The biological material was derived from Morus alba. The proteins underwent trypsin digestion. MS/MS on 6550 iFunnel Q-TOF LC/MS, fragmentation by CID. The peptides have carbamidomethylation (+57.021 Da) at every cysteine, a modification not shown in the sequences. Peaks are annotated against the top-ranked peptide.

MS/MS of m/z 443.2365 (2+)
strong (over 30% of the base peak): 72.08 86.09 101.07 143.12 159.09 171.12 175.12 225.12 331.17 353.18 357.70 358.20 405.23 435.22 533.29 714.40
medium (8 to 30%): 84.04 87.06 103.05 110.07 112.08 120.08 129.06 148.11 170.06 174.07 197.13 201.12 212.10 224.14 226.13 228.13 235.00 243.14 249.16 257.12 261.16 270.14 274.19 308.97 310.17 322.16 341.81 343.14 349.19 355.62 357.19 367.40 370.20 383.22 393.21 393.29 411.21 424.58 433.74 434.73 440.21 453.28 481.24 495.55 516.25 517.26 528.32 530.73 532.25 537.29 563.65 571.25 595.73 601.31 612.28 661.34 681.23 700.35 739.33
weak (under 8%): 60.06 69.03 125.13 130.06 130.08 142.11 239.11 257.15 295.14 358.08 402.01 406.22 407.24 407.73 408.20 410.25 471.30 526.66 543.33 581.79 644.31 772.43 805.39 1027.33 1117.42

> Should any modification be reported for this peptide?
Yes. Modification(s): cyclisation to pyroglutamate on the N-terminus.

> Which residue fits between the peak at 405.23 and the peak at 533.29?
The difference is 128.06, which corresponds to glutamine (Q), residue mass 128.06.

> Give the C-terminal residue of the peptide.
R, arginine.

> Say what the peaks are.
ion	m/z
y1 +R	175.12
y2 +V	274.19
y3 +M	405.23
y4 +Q	533.29
y5 +Q	661.34
y5(2+)	331.17
b2 +[-17.0265]-QI	225.12
b3 +Q	353.18
b4 +Q	481.24
b5 +M	612.28
y4-17	516.25
y5-17	644.31
a1	84.04
a2	197.13
immonium V	72.08
immonium L/I	86.09
immonium Q	101.07

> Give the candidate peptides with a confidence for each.
[-17.0265]-QIQQMVR (prob. 0.98)